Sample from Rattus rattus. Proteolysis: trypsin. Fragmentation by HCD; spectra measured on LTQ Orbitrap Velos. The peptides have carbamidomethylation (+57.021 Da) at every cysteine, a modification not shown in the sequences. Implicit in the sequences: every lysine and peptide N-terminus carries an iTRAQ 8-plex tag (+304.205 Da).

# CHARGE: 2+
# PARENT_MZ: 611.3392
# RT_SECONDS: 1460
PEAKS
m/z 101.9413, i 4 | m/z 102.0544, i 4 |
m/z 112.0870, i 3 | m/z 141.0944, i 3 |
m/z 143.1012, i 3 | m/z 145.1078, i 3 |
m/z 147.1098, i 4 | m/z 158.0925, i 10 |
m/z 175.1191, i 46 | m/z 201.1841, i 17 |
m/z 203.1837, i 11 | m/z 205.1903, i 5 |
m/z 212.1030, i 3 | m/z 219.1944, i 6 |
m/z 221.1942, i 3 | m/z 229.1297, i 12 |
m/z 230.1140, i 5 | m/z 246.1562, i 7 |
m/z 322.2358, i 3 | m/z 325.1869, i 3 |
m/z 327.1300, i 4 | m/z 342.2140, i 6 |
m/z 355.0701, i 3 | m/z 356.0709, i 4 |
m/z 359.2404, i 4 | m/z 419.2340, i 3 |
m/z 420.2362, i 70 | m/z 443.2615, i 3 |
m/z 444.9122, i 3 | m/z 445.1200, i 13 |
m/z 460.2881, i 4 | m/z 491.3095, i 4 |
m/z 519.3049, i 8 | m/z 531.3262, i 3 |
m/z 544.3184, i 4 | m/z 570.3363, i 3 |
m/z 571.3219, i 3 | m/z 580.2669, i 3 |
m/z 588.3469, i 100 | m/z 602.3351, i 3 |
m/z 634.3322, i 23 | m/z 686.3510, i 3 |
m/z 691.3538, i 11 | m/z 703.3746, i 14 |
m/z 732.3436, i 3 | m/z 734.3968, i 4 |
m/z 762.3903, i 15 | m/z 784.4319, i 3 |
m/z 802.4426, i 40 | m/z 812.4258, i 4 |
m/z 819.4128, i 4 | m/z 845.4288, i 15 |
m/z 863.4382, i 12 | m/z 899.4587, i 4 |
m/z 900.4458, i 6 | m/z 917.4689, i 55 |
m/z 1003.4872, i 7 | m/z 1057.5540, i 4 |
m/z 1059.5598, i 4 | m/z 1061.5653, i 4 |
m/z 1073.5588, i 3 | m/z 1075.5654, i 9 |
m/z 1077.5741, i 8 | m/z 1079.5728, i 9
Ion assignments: 175.1191: y1 +R, 246.1562: y2 +A, 359.2404: y3 +L, 460.2881: y4 +T, 531.3262: y5 +A, 588.3469: y6 +G, 703.3746: y7 +D, 802.4426: y8 +V, 420.2362: b1 +D, 519.3049: b2 +V, 634.3322: b3 +D, 691.3538: b4 +G, 762.3903: b5 +A, 863.4382: b6 +T, 158.0925: y1-NH3, 229.1297: y2-NH3, 342.2140: y3-NH3, 443.2615: y4-NH3, 570.3363: y6-H2O, 571.3219: y6-NH3, 686.3510: y7-NH3, 784.4319: y8-H2O, 845.4288: b6-H2O, 491.3095: a2, 734.3968: a5, 602.3351: precursor-H2O++, 212.1030: GAT-H2O internal, 230.1140: GAT internal, 112.0870: immonium R-NH3
ID: DVDGATLAR, 0.99
PTMs: only the fixed ones
Molecular formula: C44[13C]7H88N15[15N]O18
Error: -2.4 ppm
Intensity explained: 66%
Backbone bonds with an ion: 8 of 8
Measured neutral mass: 1220.664 Da